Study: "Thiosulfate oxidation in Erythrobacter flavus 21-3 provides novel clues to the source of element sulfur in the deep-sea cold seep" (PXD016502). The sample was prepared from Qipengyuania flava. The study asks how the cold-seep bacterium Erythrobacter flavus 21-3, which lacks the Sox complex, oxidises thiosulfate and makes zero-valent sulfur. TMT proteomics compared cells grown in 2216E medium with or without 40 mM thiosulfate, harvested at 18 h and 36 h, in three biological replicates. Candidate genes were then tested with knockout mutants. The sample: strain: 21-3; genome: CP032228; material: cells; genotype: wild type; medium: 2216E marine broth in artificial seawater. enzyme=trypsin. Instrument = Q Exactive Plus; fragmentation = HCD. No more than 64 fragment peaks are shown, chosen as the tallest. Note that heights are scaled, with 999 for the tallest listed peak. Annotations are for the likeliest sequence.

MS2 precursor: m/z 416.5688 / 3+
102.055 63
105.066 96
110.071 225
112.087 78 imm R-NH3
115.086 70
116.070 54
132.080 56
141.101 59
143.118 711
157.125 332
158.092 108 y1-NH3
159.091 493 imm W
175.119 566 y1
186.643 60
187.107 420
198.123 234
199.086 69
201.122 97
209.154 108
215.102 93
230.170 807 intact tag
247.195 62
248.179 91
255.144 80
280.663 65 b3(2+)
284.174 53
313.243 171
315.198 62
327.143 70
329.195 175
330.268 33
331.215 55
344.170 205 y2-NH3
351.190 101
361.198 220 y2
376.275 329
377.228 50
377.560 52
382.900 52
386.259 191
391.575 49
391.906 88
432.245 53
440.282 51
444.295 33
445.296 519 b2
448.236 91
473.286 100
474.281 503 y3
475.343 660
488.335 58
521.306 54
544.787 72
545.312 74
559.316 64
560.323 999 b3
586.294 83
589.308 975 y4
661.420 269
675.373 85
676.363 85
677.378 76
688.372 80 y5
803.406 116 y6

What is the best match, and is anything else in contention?
#1 SK[+229.1629]DVDLWR 0.99

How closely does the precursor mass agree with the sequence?
The calculated m/z is 416.5697, so the error is -2.2 ppm.

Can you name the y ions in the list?
y1, y2, y3, y4, y5 and y6.

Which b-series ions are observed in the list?
b2 and b3.

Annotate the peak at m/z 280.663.
The identity of the m/z 280.663 peak is b3(2+): the first 3 residues (SKD), charge 2+.